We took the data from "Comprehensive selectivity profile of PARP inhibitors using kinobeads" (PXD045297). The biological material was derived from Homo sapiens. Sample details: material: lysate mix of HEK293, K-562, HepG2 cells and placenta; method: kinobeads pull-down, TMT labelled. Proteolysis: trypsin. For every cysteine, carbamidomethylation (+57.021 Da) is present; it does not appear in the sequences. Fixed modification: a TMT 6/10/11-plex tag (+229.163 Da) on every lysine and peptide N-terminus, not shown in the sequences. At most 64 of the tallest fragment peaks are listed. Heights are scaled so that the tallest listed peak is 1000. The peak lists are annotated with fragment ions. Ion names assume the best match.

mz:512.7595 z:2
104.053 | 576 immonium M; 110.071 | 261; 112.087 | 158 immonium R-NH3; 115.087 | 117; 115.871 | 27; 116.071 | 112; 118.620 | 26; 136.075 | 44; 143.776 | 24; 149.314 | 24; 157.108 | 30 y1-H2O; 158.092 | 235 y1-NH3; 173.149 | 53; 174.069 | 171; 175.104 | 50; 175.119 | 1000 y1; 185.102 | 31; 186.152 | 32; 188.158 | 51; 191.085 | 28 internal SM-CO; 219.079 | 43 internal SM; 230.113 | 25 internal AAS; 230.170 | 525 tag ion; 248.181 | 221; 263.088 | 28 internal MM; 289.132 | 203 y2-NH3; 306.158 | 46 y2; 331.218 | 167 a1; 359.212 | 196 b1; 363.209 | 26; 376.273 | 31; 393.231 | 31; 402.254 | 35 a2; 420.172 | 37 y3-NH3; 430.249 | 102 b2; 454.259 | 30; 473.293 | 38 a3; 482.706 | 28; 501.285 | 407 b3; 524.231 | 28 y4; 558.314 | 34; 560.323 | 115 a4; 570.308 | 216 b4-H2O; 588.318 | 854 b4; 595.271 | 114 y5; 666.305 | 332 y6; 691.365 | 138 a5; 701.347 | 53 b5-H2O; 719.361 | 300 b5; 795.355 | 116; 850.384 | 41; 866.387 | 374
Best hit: EAASMMR, probability 0.99
Mods: only the fixed ones
Formula: C38[13C]4H74N11[15N]O13S2
Intensity explained: 76%
Bonds covered: 6 of 6
From protein: Tyrosine-protein kinase JAK1 (JAK1, P23458)
Residues: 637-643
Organism: Homo sapiens
Neutral mass: 1023.504 Da
Peptide ends: one end was not made by the enzyme